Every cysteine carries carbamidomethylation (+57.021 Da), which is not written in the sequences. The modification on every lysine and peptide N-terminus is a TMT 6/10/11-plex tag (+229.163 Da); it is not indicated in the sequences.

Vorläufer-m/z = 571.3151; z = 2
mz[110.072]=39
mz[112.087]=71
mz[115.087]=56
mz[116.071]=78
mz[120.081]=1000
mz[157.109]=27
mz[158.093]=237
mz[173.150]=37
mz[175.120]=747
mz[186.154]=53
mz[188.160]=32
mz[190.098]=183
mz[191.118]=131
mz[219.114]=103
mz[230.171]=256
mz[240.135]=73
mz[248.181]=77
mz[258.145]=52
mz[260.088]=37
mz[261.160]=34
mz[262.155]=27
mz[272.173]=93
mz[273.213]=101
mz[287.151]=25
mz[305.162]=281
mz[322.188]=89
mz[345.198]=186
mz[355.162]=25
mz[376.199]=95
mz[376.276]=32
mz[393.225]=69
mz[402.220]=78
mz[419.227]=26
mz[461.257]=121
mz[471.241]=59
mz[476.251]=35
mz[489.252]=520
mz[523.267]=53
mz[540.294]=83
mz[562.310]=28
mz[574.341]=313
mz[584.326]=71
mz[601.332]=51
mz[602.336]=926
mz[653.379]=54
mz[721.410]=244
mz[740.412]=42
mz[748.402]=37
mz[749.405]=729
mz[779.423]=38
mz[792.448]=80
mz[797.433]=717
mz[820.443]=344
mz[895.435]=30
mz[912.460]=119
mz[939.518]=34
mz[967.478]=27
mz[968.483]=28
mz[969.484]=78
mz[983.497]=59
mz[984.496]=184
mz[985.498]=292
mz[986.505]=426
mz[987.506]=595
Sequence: N(+0.98)GSLFAFR [secure, 99%]
PTMs: deamidation on N1 | Chemical formula: C50[13C]4H81N12[15N]O14 | Calculated monoisotopic mass: 1140.6130 Da | Error: +2.3 ppm | Protein: Vitronectin (Vtn, P29788) | Residues: 168-175 | Protein's organism: Mus musculus
Ion assignments:
112.087: R-NH3 immonium
120.081: F immonium
157.109: y1-H2O
158.093: y1-NH3
175.120: y1
191.118: FA-CO internal
219.114: FA internal
230.171: cleaved tag
240.135: GSL-H2O internal
258.145: GSL internal
261.160: LF internal
305.162: y2-NH3
322.188: y2
345.198: b1
376.199: y3-NH3
393.225: y3
402.220: b2
419.227: SLFA internal
461.257: a3
471.241: b3-H2O
489.252: b3
523.267: y4-NH3
540.294: y4
562.310: parent-H2O²⁺
574.341: a4
584.326: b4-H2O
602.336: b4
653.379: y5
721.410: a5
740.412: y6
749.405: b5
779.423: y7-H2O
792.448: a6
797.433: y7
820.443: b6

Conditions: Taxonomy: Mus musculus. Sample details: strain: C57BL/6J; material: pancreatic islets.